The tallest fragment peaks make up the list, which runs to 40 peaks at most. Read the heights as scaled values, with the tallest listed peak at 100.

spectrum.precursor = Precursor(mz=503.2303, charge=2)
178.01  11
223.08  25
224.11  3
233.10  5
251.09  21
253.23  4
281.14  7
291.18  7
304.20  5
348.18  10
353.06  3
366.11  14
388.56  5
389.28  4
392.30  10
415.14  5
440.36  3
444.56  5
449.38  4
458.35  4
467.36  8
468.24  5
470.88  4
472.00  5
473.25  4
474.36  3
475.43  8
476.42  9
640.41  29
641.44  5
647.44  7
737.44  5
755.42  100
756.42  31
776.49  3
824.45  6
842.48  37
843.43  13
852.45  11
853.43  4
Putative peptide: YSDFTTGSK
Est. probability: 99%
Monoisotopic mass: 1004.4451 Da; Mass error: +1.0 ppm; Share of listed intensity explained: 70%; Protein match: Myo-inositol catabolism (iolD, Q601Q2); Taxon: Mesomycoplasma hyopneumoniae; Residues whose order the peaks leave open: F4-T5, G7-K9
Ion assignments: {"223.08": "a(2)", "233.10": "b(2)-H2O", "251.09": "b(2)", "291.18": "y(3)", "348.18": "b(3)-H2O", "366.11": "b(3)", "392.30": "y(4)", "640.41": "y(6)", "641.44": "y(6) isotope", "737.44": "y(7)-H2O", "755.42": "y(7)", "756.42": "y(7) isotope", "824.45": "y(8)-H2O", "842.48": "y(8)", "843.43": "y(8) isotope"}

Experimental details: The study covers Mesomycoplasma hyopneumoniae 232 and Mycoplasma feriruminatoris. Whole-proteome label-free shotgun comparison of a slow-growing mycoplasma (M. hyopneumoniae) and a fast-growing one (M. feriruminatoris) to study proteome features linked to growth rate. Cells of each species were grown in their own medium, lysed with urea or SDS buffer, with two biological replicates per condition and species. Sample details: strain: 232; material: cells; medium: Hayflick medium without glucose with 0.5% sodium pyruvate; time: 48 h growth. Enzymatic digestion was performed using trypsin. How were the spectra acquired? On LTQ Orbitrap Velos, using CID. Fragment tolerance: 0.5 m/z.